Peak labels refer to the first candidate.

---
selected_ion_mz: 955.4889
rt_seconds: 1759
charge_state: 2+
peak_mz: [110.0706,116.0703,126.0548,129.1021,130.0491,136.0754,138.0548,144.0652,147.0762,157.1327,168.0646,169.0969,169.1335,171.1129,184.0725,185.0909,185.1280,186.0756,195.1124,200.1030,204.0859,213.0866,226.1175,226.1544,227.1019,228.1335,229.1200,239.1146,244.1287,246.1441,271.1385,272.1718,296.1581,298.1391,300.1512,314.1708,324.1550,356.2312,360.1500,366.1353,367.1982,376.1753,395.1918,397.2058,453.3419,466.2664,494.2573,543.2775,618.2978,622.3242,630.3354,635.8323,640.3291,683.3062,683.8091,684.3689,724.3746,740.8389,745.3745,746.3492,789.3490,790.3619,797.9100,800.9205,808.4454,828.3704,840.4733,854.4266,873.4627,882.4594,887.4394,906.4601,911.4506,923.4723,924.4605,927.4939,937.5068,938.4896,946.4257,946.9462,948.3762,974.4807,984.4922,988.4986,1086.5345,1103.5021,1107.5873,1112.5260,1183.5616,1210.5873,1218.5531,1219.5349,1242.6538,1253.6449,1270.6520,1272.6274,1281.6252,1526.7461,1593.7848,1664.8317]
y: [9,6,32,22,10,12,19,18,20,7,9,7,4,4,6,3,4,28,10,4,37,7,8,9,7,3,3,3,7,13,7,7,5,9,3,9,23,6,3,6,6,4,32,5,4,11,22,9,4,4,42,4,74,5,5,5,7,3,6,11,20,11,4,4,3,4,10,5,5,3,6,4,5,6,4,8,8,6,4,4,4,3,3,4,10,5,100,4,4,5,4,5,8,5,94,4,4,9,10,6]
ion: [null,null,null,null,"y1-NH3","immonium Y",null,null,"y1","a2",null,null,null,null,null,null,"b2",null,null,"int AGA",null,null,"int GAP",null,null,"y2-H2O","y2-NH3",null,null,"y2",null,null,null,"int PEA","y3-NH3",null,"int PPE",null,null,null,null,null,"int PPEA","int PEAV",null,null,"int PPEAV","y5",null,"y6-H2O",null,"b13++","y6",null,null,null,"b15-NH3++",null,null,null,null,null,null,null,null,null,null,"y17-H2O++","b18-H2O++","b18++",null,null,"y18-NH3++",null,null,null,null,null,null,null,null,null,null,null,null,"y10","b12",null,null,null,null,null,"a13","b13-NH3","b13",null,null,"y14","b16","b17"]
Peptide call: AIAGAPIRGNADYPPEAVQ
Estimated confidence: 99%
PTMs: none
Precursor mass error: -3.2 ppm
Bond coverage: 9 of 18
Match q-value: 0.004
Protein match: Death-associated protein 1 (LOC103518836, A0A1S3DJB6)
Location: 55-73
Protein's organism: Diaphorina citri
Observed mass: 1908.963 Da
Residues the ladder does not order: A1-I2, A3-A5, P6-G9, N10-D12, P15-E16

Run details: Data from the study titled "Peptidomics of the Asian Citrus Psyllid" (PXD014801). The sample analysed here came from Diaphorina citri. The workflow contained no protease digestion step. MS instrument: Orbitrap Fusion Lumos.